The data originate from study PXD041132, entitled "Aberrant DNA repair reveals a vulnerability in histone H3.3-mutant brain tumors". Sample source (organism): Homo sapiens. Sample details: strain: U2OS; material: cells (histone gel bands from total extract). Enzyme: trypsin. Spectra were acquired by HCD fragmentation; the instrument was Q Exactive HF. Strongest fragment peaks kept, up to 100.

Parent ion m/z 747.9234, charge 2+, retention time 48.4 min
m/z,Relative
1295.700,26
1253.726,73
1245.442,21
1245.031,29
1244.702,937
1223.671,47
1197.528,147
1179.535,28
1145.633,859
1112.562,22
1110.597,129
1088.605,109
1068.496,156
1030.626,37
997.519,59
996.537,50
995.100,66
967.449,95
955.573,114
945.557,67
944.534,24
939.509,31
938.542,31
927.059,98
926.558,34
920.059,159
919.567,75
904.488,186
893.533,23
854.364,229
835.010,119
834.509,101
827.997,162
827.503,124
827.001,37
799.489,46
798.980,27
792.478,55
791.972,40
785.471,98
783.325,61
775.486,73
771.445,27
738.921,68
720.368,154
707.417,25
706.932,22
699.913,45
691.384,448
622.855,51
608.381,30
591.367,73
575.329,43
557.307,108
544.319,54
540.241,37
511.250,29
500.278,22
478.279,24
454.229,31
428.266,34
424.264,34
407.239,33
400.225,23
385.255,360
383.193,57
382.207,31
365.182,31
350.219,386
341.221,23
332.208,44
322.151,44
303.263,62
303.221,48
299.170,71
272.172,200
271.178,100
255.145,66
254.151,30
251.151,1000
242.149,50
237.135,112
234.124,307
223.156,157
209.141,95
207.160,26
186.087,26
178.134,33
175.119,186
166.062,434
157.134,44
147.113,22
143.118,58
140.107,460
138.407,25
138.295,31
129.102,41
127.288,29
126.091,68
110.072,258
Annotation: 110.072 imm. H; 175.119 y1+; 209.141 HV-CO internal; 223.156 a2+; 237.135 HV internal; 242.149 GK[Propionyl] internal; 251.151 b2+; 255.145 y2-NH3+; 272.172 y2+; 332.208 b3-H2O+; 341.221 VGK[Propionyl] internal; 350.219 b3+; 383.193 GDIP internal; 385.255 y3+; 407.239 b4+; 478.279 HVGK[Propionyl] internal; 500.278 y4+; 557.307 y5+; 591.367 b5+; 622.855 y10++; 691.384 y11++; 720.368 y6+; 738.921 precursor-H2O++; 775.486 b6+; 904.488 y7+; 938.542 b7+; 1088.605 y8+; 1110.597 b9+; 1145.633 y9+; 1223.671 b10+; 1244.702 y10+
Candidates:
1. IHVGK[Propionyl]K[Propionyl]YGDIPR (confidence 90%)
Molecular formula: C69H111N19O18
Intensity explained: 56%
Bonds covered: 11 of 11
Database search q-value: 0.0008
Measured neutral mass: 1493.832 Da